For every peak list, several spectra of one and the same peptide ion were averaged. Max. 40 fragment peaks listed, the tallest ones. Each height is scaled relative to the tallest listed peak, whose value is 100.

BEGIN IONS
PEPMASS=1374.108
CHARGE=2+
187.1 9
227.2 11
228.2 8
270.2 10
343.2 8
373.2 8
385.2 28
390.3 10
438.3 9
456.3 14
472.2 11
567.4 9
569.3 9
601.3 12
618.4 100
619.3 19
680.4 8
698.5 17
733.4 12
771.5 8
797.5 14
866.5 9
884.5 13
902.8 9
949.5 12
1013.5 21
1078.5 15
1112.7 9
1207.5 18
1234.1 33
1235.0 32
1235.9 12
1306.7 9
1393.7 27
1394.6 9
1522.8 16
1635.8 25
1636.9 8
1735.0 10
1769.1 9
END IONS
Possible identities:
  ADEPATDALEVLESVEETDDPMNEK [very strong]
Molecular formula: C113H179N27O50S
Theoretical neutral mass: 2746.2015 Da
Ion assignments: [(390.3, "y3 +NEK"), (618.4, "y5 +PM"), (733.4, "y6 +D"), (949.5, "y8 +TD"), (1078.5, "y9 +E"), (1207.5, "y10 +E"), (1306.7, "y11 +V"), (1393.7, "y12 +S"), (1522.8, "y13 +E"), (1635.8, "y14 +L"), (1735.0, "y15 +V"), (187.1, "b2 +AD"), (771.5, "b8"), (884.5, "b9 +L"), (1013.5, "b10 +E"), (1112.7, "b11 +V"), (373.2, "y3-NH3"), (601.3, "y5-NH3"), (567.4, "b6-H2O"), (866.5, "b9-H2O"), (385.2, "a4"), (456.3, "a5"), (619.3, "y5+i"), (1394.6, "y12+i"), (1636.9, "y14+i")]

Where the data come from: The biological source of the sample is Zea mays. The data were collected using HCD fragmentation. MS2 resolution: low (0.5 m/z tolerance).